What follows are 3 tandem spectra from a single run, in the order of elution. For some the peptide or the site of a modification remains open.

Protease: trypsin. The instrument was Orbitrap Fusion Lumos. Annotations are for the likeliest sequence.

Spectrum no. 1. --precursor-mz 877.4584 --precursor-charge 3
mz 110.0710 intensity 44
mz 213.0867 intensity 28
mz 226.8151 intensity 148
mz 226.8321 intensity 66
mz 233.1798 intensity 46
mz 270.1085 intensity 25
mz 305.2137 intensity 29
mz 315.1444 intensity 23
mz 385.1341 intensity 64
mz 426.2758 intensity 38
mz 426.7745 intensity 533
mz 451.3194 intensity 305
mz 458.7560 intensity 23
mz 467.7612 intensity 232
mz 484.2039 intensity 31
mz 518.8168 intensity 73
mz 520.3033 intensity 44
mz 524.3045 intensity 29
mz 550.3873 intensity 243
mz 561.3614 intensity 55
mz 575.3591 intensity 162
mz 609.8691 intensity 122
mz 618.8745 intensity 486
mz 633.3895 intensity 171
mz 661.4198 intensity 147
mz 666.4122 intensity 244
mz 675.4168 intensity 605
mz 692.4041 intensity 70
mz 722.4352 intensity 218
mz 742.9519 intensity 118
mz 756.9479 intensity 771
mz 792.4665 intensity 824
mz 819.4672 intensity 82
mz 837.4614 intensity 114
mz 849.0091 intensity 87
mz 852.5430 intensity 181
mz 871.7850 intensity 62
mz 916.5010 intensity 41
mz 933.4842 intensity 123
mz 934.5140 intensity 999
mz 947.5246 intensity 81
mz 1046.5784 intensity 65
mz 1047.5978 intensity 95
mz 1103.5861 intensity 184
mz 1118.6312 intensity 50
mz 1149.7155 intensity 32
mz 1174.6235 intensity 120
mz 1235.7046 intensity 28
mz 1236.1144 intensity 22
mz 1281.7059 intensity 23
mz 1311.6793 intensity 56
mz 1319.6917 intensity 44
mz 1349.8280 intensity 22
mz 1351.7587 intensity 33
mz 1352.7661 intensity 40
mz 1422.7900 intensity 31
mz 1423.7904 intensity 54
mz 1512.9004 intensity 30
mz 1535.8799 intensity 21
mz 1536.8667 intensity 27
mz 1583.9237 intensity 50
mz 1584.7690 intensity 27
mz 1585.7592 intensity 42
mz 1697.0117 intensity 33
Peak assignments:
- 933.4842: y8
- 1103.5861: y10
- 1174.6235: y11
- 1311.6793: y12
- 1584.7690: y15
- 520.3033: b2
- 633.3895: b3
- 819.4672: b4
- 947.5246: b5
- 1319.6917: b9
- 871.7850: precursor-NH3 3+
- 110.0710: imm. H
- 305.2137: cleaved tag
- 1585.7592: y15 M+1
Sequence: (+304.21)-NTLWQVGTDHAGIATQMVVER (prob. 90%)
Probable co-eluting peptide: (+304.21)-K(+304.21)DPSLSLYAIPDGDVK(+304.21), charge 3, m/z 877.51; its peaks: y1 451.3194, y2 550.3873, y4 722.4352, y5 837.4614, b2 852.5430, y6 934.5140, y7 1047.5978, y8 1118.6312, b5 1149.7155, y9 1281.7059, b7 1349.8280, b9 1583.9237, b10 1697.0117

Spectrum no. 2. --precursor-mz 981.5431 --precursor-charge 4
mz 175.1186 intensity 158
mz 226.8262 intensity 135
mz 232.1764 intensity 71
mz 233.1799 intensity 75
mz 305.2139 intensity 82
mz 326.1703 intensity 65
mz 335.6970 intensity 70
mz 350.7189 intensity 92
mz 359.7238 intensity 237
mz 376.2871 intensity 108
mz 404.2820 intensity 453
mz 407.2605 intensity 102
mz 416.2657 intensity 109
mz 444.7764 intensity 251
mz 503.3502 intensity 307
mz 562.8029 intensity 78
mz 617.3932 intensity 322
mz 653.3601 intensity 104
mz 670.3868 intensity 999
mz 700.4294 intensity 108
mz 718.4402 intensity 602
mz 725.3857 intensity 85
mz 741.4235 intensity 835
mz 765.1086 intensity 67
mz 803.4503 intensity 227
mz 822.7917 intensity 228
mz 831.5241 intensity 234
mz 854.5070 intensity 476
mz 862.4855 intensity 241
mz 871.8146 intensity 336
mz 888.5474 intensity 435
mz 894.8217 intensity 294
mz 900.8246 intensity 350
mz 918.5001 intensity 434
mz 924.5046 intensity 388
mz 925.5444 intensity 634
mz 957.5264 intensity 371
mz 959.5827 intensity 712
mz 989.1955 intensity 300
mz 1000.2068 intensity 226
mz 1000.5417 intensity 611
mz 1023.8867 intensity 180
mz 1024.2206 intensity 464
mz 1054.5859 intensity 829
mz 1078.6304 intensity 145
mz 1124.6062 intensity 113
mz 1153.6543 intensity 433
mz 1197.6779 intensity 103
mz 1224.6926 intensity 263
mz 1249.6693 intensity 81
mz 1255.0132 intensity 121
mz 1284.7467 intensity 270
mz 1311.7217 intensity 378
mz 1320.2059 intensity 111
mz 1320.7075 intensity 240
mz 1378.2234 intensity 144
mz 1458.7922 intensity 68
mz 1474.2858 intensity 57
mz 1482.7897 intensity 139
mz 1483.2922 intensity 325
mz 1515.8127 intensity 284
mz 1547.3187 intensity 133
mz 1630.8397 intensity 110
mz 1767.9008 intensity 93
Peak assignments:
- 175.1186: y1
- 670.3868: y6
- 335.6970: y6 2+
- 741.4235: y7
- 854.5070: y8
- 925.5444: y9
- 1054.5859: y10
- 1153.6543: y11
- 1224.6926: y12
- 1311.7217: y13
- 1458.7922: y14
- 1515.8127: y15
- 1630.8397: y16
- 1767.9008: y17
- 1320.2059: y23 2+
- 1482.7897: y26 2+
- 404.2820: b1
- 503.3502: b2
- 617.3932: b3
- 718.4402: b4
- 831.5241: b5
- 888.5474: b6
- 959.5827: b7
- 1284.7467: b10
- 1078.6304: b16 2+
- 765.1086: b17 3+
- 803.4503: b18 3+
- 1000.2068: b24 3+
- 1023.8867: b25 3+
- 653.3601: y6-NH3
- 1474.2858: y26-NH3 2+
- 700.4294: b4-H2O
- 376.2871: a1
- 326.1703: internal PID
- 305.2139: cleaved tag
- 1000.5417: b24 3+ M+1
- 1024.2206: b25 3+ M+1
- 1320.7075: y23 2+ M+1
- 1483.2922: y26 2+ M+1
Sequence: (+304.21)-VVNTLGAPIDGK(+304.21)GPVEHDGFSAVEAIAPGVIER (prob. 50%) / (+304.21)-VVNTLGAPIDGK(+304.21)GPLDHDGFSAVEAIAPGVIER (prob. 40%)
The evidence is split between these peptides.

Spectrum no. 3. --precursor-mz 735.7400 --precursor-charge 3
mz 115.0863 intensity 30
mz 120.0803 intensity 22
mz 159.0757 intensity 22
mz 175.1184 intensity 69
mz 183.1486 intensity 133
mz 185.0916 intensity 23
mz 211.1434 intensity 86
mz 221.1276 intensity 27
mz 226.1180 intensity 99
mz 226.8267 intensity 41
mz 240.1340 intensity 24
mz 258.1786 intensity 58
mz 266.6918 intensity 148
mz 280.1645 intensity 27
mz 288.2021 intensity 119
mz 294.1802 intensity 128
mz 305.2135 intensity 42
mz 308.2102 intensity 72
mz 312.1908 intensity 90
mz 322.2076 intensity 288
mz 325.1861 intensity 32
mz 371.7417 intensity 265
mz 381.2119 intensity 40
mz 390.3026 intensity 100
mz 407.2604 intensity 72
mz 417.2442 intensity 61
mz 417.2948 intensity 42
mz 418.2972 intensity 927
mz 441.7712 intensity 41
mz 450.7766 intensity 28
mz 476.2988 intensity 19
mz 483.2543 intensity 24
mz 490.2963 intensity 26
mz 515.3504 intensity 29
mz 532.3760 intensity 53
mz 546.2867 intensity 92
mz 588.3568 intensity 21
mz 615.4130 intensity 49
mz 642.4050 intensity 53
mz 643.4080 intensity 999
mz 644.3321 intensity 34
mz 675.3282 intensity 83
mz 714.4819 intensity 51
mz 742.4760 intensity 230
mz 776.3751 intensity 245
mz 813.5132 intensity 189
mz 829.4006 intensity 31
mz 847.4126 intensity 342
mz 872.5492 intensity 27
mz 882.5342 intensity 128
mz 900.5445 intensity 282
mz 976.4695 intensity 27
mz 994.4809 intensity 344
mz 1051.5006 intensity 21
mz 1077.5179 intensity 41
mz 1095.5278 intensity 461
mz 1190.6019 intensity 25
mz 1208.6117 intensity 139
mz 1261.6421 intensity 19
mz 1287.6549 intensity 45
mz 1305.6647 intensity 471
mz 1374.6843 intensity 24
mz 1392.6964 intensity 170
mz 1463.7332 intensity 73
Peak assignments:
- 175.1184: y1
- 288.2021: y2
- 417.2442: y3
- 546.2867: y4
- 675.3282: y5
- 776.3751: y6
- 847.4126: y7
- 994.4809: y8
- 1095.5278: y9
- 1208.6117: y10
- 1305.6647: y11
- 1392.6964: y12
- 1463.7332: y13
- 418.2972: b1
- 515.3504: b2
- 643.4080: b3
- 742.4760: b4
- 813.5132: b5
- 900.5445: b6
- 829.4006: y7-H2O
- 976.4695: y8-H2O
- 1077.5179: y9-H2O
- 1190.6019: y10-H2O
- 1287.6549: y11-H2O
- 644.3321: y11-H2O 2+
- 1374.6843: y12-H2O
- 882.5342: b6-H2O
- 390.3026: a1
- 615.4130: a3
- 714.4819: a4
- 872.5492: a6
- 159.0757: internal AS
- 183.1486: internal PL-CO
- 185.0916: internal SP
- 211.1434: internal PL
- 226.1180: internal PQ
- 294.1802: internal PLT-H2O
- 312.1908: internal PLT
- 325.1861: internal PQV
- 483.2543: internal PQVAS
- 120.0803: imm. F
- 305.2135: cleaved tag
Sequence: (+304.21)-LPQVASPLTFATEEEIR (prob. 99%)